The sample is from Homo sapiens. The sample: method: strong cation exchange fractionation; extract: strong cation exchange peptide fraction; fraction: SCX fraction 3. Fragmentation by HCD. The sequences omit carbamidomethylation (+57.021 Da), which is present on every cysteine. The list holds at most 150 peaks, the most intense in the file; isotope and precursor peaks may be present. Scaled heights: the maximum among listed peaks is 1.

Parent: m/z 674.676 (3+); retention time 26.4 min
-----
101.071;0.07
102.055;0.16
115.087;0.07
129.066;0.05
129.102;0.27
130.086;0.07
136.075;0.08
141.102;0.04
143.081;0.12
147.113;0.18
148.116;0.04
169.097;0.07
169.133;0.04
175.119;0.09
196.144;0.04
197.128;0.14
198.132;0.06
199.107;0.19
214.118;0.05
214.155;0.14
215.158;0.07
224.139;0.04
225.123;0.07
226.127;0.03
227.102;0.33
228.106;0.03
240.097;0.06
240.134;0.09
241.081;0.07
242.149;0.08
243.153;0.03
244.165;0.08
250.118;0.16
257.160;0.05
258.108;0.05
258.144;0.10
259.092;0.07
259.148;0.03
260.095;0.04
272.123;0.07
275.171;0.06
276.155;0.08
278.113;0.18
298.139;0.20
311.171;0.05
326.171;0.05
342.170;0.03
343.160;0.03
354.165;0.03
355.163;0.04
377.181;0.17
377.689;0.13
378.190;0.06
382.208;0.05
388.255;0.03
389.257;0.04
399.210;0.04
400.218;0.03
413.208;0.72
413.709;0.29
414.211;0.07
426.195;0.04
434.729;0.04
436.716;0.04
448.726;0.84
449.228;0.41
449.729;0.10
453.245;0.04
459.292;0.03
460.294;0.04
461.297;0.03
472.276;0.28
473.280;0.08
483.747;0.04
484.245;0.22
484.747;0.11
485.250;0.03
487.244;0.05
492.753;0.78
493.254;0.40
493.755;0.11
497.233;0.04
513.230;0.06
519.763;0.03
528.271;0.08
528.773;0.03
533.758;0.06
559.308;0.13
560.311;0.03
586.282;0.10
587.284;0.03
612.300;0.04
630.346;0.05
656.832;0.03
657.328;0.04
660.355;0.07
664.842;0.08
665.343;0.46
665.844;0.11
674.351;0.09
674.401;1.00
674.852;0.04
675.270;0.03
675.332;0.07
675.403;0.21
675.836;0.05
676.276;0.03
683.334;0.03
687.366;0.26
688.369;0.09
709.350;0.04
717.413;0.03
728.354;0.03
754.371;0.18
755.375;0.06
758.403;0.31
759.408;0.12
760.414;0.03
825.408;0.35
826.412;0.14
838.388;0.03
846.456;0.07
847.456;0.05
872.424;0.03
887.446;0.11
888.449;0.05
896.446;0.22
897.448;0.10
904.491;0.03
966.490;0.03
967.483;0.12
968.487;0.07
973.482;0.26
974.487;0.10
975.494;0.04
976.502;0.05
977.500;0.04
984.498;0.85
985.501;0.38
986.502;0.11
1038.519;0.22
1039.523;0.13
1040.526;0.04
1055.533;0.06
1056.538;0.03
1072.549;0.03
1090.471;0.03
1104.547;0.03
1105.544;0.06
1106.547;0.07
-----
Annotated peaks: 147.113 y1, 276.155 y2, 472.276 y4, 559.308 y5, 630.346 y6, 687.366 y7, 758.403 y8, 887.446 y9, 984.498 y10, 492.753 y10++, 1055.533 y11, 528.271 y11++, 143.081 b2, 272.123 b3, 586.282 b6, 683.334 b7, 342.170 b7++, 754.371 b8, 377.689 b8++, 825.408 b9, 413.208 b9++, 896.446 b10, 448.726 b10++, 967.483 b11, 484.245 b11++, 1038.519 b12, 519.763 b12++, 129.102 y1-H2O, 130.086 y1-NH3, 258.144 y2-H2O, 966.490 y10-H2O, 483.747 y10-H2O++, 382.208 b4-H2O, 115.087 a2, 101.071 AG-CO internal, 129.066 AG internal, 141.102 PA-CO internal, 169.097 PA internal, 169.133 PV-CO internal, 197.128 PV internal, 199.107 EP-CO internal, 214.118 AAA internal, 227.102 EP internal, 240.097 EAG-H2O internal, 240.134 PAA internal, 258.108 EAG internal, 298.139 EPA internal, 311.171 PAAA internal, 326.171 PVE internal, 355.163 GEPA internal, 426.195 PEAGA internal, 453.245 PAAAAA internal, 513.230 PEAGAS internal, 102.055 imm E, 148.116 y1 isotope, 228.106 EP internal isotope, 259.148 y2-H2O isotope, 378.190 b8++ isotope, 413.709 b9++ isotope, 414.211 b9++ 2nd isotope, 449.228 b10++ isotope, 449.729 b10++ 2nd isotope, 473.280 y4 isotope, 484.747 b11++ isotope, 485.250 b11++ 2nd isotope, 493.254 y10++ isotope, 493.755 y10++ 2nd isotope, 528.773 y11++ isotope, 560.311 y5 isotope, 587.284 b6 isotope, 688.369 y7 isotope, 755.375 b8 isotope, 759.408 y8 isotope, 760.414 y8 2nd isotope, 826.412 b9 isotope, 888.449 y9 isotope, 897.448 b10 isotope, 968.487 b11 isotope, 985.501 y10 isotope, 986.502 y10 2nd isotope, 1039.523 b12 isotope, 1040.526 b12 2nd isotope, 1056.538 y11 isotope
Possible sequences:
  AAEKGEPAAAAAPEAGASPVEK (0.99)
PTMs: none
Monoisotopic mass: 2021.0065 Da
From protein: Myristoylated alanine-rich C-kinase substrate (MARCKS, P29966)
Location: 84-105
Taxon: Homo sapiens
Measured neutral mass: 2021.006 Da